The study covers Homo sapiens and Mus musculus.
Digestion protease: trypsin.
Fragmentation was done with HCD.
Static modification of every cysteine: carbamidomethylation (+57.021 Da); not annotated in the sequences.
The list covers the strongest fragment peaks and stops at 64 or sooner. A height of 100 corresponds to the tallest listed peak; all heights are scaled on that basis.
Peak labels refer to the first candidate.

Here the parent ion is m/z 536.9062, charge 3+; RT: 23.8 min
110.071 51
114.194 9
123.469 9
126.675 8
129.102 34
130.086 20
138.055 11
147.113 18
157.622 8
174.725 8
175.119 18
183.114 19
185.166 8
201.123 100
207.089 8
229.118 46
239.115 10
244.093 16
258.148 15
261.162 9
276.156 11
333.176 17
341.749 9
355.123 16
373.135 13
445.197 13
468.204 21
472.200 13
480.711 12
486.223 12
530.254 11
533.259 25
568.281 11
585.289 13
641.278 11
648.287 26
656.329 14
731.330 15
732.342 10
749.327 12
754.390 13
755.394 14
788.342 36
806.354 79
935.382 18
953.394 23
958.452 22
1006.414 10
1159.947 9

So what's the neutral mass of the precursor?
Evaluating 3 × (m/z − 1.00728) gives 1607.697 Da.

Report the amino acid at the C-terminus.
Lysine (K).

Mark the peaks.
147.113 = y1 +K, 276.156 = y2 +E, 333.176 = y3 +G, 533.259 = y5 +AE, 648.287 = y6 +D, 749.327 = y7 +T, 806.354 = y8 +G, 953.394 = y9 +M[+15.9949], 229.118 = b2 +VE, 472.200 = b4 +QD, 585.289 = b5 +L, 656.329 = b6 +A, 129.102 = y1-H2O, 130.086 = y1-NH3, 258.148 = y2-H2O, 445.197 = y4-NH3, 731.330 = y7-H2O, 788.342 = y8-H2O, 935.382 = y9-H2O, 1006.414 = y10-H2O, 201.123 = a2, 244.093 = QD internal, 355.123 = EQD-H2O internal, 373.135 = EQD internal, 486.223 = EQDL internal

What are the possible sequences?
VEQDLAM[+15.9949]GTDAEGEK
Estimated probability: 0.99
Could also be: none in contention

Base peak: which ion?
Assignment for m/z 201.123: a2, i.e. the first 2 residues (VE), charge 1+, minus CO.

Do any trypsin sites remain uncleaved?
No missed sites.

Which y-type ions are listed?
y1, y2, y3, y5, y6, y7, y8 and y9.

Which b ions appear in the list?
b2, b4, b5 and b6.